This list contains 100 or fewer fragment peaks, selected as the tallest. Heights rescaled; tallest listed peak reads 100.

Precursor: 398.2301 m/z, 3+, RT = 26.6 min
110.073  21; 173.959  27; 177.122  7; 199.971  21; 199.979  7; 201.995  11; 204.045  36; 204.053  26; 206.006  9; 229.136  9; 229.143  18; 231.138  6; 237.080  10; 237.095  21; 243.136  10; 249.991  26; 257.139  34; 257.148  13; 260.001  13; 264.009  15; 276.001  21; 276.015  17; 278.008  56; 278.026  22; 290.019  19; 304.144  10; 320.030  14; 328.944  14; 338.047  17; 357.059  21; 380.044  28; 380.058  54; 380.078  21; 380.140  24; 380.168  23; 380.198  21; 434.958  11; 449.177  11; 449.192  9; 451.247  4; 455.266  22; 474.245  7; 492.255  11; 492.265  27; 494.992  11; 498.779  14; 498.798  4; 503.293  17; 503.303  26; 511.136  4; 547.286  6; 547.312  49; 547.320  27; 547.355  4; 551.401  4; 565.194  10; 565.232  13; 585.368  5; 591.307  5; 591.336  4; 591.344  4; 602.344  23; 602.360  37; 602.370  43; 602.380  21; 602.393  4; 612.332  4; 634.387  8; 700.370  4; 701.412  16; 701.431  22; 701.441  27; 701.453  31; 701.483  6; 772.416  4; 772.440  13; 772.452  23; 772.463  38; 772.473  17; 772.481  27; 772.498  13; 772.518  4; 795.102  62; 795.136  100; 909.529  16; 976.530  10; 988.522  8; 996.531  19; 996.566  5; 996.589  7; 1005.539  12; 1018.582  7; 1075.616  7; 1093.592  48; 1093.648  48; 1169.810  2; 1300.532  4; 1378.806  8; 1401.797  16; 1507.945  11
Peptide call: VPSHAVVARTVG
Certainty: 0.99
Other candidates: -
Mods: none; Elemental formula: C52H89N17O15; Monoisotopic mass: 1191.6724 Da; Precursor mass error: -3.3 ppm; Share of listed intensity explained: 18%; Backbone bonds with an ion: 8 of 11; Measured neutral mass: 1191.668 Da
Assignments: {"Imm-H": 110.07, "y9++": 455.27, "b5-H2O": 474.25, "b5": 492.26, "y10++": 498.78, "y5": 503.29, "y11++": 547.31, "b6": 591.34, "y6": 602.36, "y7": 701.43, "y8": 772.46, "y9": 909.53, "y10": 996.57, "b10": 1018.58, "y11-H2O": 1075.62, "y11": 1093.59}

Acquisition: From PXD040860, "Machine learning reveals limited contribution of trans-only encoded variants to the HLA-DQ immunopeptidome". Organism of origin: Homo sapiens. The sample: run type: fraction series; strain: IHW09043; material: HLA-homozygous B lymphoblastoid cells; medium: RPMI with 15% fetal bovine serum and sodium pyruvate; extract: HLA-DQ-bound peptides (SPVL3 antibody affinity eluate); fraction: RP-HPLC fraction 16. Protease treatment was omitted before the peptides were measured. The data come from TripleTOF 5600.